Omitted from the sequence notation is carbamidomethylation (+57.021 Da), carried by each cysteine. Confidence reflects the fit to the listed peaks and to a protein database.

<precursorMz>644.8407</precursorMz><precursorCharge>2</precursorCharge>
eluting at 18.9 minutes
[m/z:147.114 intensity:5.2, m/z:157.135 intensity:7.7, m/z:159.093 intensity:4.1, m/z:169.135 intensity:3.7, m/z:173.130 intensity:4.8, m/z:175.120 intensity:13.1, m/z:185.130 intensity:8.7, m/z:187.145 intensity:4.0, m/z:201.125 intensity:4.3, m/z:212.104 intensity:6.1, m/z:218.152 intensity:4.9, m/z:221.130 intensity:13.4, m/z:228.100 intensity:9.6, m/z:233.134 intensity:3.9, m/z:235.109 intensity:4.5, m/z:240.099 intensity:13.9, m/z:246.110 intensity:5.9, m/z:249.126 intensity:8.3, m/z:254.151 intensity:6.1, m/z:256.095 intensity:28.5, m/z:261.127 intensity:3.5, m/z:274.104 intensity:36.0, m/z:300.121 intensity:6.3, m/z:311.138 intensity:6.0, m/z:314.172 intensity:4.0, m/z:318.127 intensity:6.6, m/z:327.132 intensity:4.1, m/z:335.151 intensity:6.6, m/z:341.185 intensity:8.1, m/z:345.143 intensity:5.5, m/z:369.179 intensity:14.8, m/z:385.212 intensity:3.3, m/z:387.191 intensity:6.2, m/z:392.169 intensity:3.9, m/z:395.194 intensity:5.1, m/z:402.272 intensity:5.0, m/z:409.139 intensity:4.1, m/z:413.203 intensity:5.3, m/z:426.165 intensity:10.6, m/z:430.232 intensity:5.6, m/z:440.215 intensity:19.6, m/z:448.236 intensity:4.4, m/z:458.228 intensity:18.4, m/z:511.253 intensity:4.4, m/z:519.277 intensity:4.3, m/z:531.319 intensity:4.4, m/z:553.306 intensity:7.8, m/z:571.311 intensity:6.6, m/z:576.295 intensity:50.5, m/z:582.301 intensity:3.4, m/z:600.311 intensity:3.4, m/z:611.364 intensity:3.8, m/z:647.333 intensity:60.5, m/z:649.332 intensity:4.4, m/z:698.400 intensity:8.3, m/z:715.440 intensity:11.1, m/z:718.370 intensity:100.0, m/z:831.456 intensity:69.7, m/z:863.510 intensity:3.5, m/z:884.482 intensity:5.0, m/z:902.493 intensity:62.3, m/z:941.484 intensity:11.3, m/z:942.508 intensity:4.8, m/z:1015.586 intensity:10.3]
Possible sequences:
#1 DGTLALAAGALCR, confident
PTMs: only the fixed ones
Intensity explained: 70%
Cleavages seen: 10 of 12
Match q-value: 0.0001
Protein: Dual specificity protein phosphatase 1 (DUSP1, P28562)
Residues: 99-111
Species: Homo sapiens
Stretches of unproven order: D1-T3
Fragment annotation: 157.135 is internal LA-CO, 175.120 is y1, 185.130 is internal LA, 246.110 is a3, 256.095 is b3-H2O, 274.104 is b3, 318.127 is y2-NH3, 335.151 is y2, 369.179 is b4-H2O, 387.191 is b4, 430.232 is a5, 440.215 is b5-H2O, 448.236 is y3, 458.228 is b5, 519.277 is y4, 553.306 is b6-H2O, 571.311 is b6, 576.295 is y5, 647.333 is y6, 718.370 is y7, 831.456 is y8, 902.493 is y9, 1015.586 is y10

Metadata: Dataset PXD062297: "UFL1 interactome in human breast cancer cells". Derived from Homo sapiens. Conditions of this sample: strain: MDA-MB-231; material: cells; genotype: stable expression of Flag-UFL1; treatment: MG132; anti-Flag pull-down of Flag-UFL1; time: 6 h MG132; extract: anti-Flag immunoprecipitate, in-gel tryptic digest. Protein digestion was performed with trypsin. The measurements used Q Exactive as the mass spectrometer and HCD for fragmentation.